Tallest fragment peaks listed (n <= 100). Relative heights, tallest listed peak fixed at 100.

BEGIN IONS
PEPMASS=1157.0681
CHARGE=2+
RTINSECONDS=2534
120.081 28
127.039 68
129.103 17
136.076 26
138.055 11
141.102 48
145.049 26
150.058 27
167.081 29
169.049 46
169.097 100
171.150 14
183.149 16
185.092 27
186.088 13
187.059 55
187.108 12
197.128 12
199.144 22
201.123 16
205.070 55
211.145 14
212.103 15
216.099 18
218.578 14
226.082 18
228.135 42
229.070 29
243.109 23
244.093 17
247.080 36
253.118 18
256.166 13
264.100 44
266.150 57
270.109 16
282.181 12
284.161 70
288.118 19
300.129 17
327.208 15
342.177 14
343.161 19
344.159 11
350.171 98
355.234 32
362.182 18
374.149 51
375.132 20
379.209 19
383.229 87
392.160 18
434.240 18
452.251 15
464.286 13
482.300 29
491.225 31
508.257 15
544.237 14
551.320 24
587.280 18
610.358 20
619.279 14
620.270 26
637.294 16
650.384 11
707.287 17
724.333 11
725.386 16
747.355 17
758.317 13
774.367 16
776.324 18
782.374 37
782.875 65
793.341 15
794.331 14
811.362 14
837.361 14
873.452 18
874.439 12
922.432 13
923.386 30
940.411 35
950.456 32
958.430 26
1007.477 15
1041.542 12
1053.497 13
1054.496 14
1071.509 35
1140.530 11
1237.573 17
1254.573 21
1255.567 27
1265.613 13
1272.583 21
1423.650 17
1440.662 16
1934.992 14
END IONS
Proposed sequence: QLHEESSFISNPAPSVVVQNM (0.99)
Theoretical neutral mass: 2312.1107 Da
Mass error: +4.7 ppm
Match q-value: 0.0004
Precursor neutral mass: 2312.122 Da
Order taken from the database: Q1-H3, S10-N11, P12-A13, P14-V17
What each peak is: 120.081 immonium F, 150.058 y1, 264.100 y2, 266.150 PAP internal, 284.161 PSV internal, 342.177 VQN internal, 362.182 b3-NH3, 374.149 y3-H2O, 375.132 y3-NH3, 379.209 b3, 383.229 PSVV internal, 392.160 y3, 452.251 PAPSV internal, 482.300 PSVVV internal, 491.225 y4, 508.257 b4, 551.320 PAPSVV internal, 610.358 PSVVVQ internal, 619.279 b5-H2O, 620.270 b5-NH3, 637.294 b5, 724.333 b6, 793.341 b7-H2O, 794.331 b7-NH3, 811.362 b7, 873.452 y8, 940.411 b8-H2O, 958.430 b8, 1041.542 y10, 1053.497 b9-H2O, 1054.496 b9-NH3, 1071.509 b9, 1140.530 b10-H2O, 1254.573 b11-H2O, 1255.567 b11-NH3, 1272.583 b11, 1423.650 b13-NH3, 1440.662 b13

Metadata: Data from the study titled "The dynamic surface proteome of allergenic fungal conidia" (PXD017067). The study profiles surface-exposed and secreted proteins of allergenic fungal conidia by trypsin shaving, comparing the Aspergillus fumigatus surface proteome across growth temperatures and germination stages, and extends the comparison to Alternaria alternata, Penicillium rubens and Cladosporium herbarum. Experimental condition: organism: Alternaria alternata; material: resting conidia. Peptides were produced with trypsin as the protease. These spectra were measured on Q Exactive.